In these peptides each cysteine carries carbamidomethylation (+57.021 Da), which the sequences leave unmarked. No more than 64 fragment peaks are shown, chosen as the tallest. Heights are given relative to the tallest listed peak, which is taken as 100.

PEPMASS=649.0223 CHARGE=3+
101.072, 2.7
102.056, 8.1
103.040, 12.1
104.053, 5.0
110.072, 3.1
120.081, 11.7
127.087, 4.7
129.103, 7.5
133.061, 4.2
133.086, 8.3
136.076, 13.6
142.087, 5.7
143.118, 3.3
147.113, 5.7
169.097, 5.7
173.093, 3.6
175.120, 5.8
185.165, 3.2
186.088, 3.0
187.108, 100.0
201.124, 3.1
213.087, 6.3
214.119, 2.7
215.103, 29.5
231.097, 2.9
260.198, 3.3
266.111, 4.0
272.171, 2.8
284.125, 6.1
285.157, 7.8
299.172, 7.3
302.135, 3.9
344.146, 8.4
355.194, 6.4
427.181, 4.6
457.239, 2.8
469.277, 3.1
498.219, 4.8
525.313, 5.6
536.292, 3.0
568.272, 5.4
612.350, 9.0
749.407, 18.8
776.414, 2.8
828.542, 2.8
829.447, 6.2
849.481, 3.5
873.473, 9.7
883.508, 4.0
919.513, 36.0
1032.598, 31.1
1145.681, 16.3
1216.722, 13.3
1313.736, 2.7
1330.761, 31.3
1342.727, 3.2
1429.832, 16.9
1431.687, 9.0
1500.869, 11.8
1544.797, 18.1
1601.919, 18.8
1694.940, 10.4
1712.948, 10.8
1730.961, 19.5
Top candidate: DVETAVNALIAVHSHQLK
Probability: 99%
Not ruled out: none found
Molecular formula: C85H141N25O27
Mass error: +1.1 ppm
Bond coverage: 14 of 17
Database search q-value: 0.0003
Protein: RNA-binding protein, putative (Tb11.01.5690, Q382C7)
Explained peaks: imm. Q = 101.07, imm. E = 102.06, imm. H = 110.07, y1-H2O = 129.10, y1 = 147.11, internal TA = 173.09, internal NA = 186.09, a2 = 187.11, internal ET-H2O = 213.09, internal VN = 214.12, b2 = 215.10, internal ET = 231.10, y2 = 260.20, internal ETA-H2O = 284.13, internal AVN = 285.16, internal NAL = 299.17, internal ETA = 302.14, b3 = 344.15, b4-H2O = 427.18, b5-H2O = 498.22, y4 = 525.31, y5 = 612.35, y6 = 749.41, y8 = 919.51, y9 = 1032.60, y10 = 1145.68, y11 = 1216.72, y12-NH3 = 1313.74, y12 = 1330.76, y13 = 1429.83, y14 = 1500.87, y15 = 1601.92, y16-H2O = 1712.95, y16 = 1730.96

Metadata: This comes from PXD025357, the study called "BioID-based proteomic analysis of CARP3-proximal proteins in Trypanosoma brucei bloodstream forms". Material from Trypanosoma brucei was analysed. Proteins were subjected to digestion with trypsin. Analysis was carried out on Q Exactive. Charge deconvolution was applied to those fragments whose charge was readable.